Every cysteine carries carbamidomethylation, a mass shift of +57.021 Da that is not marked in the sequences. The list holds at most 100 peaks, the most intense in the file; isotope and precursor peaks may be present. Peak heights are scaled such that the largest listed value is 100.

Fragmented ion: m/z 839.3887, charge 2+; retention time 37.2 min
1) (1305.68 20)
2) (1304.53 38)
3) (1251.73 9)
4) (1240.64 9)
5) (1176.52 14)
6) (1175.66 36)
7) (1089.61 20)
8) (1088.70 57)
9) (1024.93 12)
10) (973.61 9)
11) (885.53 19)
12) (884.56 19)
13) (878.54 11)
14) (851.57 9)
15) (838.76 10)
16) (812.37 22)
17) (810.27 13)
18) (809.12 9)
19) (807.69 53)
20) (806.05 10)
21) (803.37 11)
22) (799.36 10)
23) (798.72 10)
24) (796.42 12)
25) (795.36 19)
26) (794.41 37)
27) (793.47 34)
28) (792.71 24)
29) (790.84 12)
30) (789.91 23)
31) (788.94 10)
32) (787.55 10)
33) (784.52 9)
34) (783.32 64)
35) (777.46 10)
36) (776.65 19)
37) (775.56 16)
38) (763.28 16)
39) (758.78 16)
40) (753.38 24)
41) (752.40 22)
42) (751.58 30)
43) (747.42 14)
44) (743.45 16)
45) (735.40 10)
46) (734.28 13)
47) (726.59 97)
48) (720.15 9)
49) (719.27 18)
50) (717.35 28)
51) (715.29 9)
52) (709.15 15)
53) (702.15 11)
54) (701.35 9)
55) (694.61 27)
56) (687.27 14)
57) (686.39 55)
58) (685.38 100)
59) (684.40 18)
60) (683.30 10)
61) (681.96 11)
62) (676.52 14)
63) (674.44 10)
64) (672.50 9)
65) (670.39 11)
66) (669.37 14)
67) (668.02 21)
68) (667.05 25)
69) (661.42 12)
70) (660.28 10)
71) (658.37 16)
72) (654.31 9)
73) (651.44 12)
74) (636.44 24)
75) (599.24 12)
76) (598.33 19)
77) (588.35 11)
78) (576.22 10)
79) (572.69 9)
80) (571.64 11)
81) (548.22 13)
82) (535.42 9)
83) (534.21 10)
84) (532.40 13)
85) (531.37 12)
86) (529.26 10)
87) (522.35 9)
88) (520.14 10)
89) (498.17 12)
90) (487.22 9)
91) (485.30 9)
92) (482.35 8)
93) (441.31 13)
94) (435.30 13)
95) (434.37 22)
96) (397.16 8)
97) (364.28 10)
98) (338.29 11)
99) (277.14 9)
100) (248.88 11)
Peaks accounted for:
y4	434.37
y5 +T	535.42
y6 +T	636.44
y8 +TF	884.56
y10 +GM[Oxidation]	1088.70
y11 +S	1175.66
y11^2	588.35
y12 +E	1304.53
y13^2 +M[Oxidation]	726.59
b7	794.41
b4-H2O	485.30
y7 or y14^2	783.32
b7 isotope	795.36
y10 isotope	1089.61
y11 isotope	1176.52
y12 isotope	1305.68
Top hit: LLM[Oxidation]ESGM[Oxidation]TFTTSAEK, probability 99%
Chemical formula: C70H116N16O27S2 | Calculated monoisotopic mass: 1676.7637 Da | Error: -0.5 ppm | Measured neutral mass: 1676.763 Da | Stretches of unproven order: G6-M7, T8-F9, S12-K15

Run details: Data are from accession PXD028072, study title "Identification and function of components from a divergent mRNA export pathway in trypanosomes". The sample was prepared from Trypanosoma cruzi Dm28c. The sample: strain: Dm28c; treatment: pull-down bait TceIF4AIII. The protease used was trypsin. Spectra were acquired on LTQ Orbitrap XL ETD. Fragments were measured at unit resolution, so match them within 0.5 m/z.